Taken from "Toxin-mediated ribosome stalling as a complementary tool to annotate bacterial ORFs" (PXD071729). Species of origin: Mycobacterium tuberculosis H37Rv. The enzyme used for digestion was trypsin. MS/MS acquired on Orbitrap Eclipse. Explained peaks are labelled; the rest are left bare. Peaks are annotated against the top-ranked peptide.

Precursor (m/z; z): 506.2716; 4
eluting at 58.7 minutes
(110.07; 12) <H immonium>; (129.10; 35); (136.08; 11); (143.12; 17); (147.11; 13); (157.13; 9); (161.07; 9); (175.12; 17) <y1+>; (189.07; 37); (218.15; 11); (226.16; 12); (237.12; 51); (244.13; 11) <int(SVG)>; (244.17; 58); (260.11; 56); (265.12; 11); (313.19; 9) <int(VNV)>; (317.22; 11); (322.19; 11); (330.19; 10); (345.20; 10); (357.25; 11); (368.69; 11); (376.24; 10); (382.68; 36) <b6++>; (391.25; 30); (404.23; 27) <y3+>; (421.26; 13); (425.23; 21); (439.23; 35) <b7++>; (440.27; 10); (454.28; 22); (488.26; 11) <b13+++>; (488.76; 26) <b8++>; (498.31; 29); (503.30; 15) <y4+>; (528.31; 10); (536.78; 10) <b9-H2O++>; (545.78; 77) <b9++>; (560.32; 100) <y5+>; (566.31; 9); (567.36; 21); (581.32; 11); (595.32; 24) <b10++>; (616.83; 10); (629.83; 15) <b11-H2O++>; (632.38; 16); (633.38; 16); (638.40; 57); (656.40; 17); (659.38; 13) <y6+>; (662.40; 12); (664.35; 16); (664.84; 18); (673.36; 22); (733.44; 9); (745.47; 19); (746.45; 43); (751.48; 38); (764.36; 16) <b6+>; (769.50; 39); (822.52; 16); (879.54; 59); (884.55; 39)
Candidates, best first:
1. ERHFGHIVNVSSVGVQTR - 99%
Modifications: none
Calculated monoisotopic mass: 2021.0555 Da
Error: +0.9 ppm
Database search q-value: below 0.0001
Source protein: Uncharacterized oxidoreductase Rv1543 (Rv1543, P9WGS1)
Position in protein: 183-200
Species: Mycobacterium tuberculosis